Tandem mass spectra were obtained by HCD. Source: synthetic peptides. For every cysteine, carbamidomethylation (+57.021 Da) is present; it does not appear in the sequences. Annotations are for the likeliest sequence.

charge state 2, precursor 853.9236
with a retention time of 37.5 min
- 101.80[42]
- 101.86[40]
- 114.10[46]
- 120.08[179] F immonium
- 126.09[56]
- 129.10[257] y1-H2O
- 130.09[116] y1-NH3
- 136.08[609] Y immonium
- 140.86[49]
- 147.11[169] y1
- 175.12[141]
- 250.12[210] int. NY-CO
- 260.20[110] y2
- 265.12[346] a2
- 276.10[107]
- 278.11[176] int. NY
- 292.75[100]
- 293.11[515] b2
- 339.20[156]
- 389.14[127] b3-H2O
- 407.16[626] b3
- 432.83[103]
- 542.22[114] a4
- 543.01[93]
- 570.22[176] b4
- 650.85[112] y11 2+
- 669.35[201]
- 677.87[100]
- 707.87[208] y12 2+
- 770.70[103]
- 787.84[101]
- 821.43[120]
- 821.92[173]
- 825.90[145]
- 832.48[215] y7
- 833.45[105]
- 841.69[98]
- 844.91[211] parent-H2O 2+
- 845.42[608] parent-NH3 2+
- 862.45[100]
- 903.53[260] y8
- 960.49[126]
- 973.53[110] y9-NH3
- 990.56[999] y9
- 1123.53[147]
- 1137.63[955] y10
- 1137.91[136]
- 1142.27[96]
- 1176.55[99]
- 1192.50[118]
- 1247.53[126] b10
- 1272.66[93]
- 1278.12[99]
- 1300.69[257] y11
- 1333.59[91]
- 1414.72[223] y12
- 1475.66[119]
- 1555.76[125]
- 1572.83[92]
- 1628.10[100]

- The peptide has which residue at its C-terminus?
  K = lysine.

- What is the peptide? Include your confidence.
  YENYFSASERLSLK (confidence 0.99)

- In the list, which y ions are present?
  y1, y2, y7, y8, y9, y10, y11 and y12.

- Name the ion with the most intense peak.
  The peak at m/z 990.56 is assigned to y9, which represents the last 9 residues (SASERLSLK), charge 1+.